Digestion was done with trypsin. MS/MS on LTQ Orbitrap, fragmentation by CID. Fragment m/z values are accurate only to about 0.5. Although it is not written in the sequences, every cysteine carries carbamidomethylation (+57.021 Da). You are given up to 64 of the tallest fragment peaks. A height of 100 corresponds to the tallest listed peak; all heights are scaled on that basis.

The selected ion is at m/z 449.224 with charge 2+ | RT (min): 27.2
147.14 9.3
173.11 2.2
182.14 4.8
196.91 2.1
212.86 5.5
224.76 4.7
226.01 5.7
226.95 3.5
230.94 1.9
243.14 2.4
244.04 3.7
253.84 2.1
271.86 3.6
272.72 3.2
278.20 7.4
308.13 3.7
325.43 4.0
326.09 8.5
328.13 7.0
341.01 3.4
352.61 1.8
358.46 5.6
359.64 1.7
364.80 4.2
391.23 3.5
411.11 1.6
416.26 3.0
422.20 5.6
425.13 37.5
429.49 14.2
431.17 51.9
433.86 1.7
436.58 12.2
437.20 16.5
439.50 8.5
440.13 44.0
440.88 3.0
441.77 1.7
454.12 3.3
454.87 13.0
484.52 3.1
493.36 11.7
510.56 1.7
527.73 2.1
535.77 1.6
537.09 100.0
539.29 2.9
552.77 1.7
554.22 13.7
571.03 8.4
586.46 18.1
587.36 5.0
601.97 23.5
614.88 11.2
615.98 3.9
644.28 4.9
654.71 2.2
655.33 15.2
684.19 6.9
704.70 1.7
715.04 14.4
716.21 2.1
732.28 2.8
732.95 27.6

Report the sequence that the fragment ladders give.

The precursor is at m/z 449.224, its charge is 2+, and its neutral mass is 896.433 Da.

Here is the y series, read from the C-terminus and starting from water plus a proton (19.018):
y1 147.14: +128.12 = K/Q
y2 278.20: +131.06 = M
y3 425.13: +146.93 = F
y4 554.22: +129.09 = E
y5 655.33: +101.11 = T
Remaining mass between the last y ion and MH+: 242.11 = a gap that could be E + L/I, or K/Q + N

Together the steps give [242.11]TEFM(K/Q), with each open stretch written as its mass.

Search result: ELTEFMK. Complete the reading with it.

EL weighs 242.127, for the gap of 242.11.
Peptide mass: 896.431 Da (calculated).

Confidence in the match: 95%
Labelled peaks: 147.14 -> y1, 243.14 -> b2, 278.20 -> y2, 326.09 -> b3-H2O, 328.13 -> y5++, 425.13 -> y3, 440.13 -> precursor-H2O++, 554.22 -> y4, 655.33 -> y5